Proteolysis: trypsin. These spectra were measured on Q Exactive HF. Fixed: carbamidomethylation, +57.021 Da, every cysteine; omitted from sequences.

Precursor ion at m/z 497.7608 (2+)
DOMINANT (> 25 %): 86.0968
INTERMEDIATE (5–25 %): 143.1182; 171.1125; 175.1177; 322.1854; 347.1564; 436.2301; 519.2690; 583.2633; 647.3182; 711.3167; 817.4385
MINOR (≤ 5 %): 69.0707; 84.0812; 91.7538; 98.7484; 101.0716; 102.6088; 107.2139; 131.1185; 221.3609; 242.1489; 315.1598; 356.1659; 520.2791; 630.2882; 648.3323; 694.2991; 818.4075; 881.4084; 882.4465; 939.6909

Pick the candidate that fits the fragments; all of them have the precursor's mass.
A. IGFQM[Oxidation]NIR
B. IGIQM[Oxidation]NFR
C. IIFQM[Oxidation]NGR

It's B: IGIQM[Oxidation]NFR.

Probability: 99%
Ions assigned: imm(L/I) at 86.0968, imm(Q) at 101.0716, a2 at 143.1182, b2 at 171.1125, y1 at 175.1177, int(IQ) at 242.1489, y2 at 322.1854, y5^2 at 356.1659, y3 at 436.2301, y4-64 at 519.2690, y4 at 583.2633, y5-17 at 694.2991, y5 at 711.3167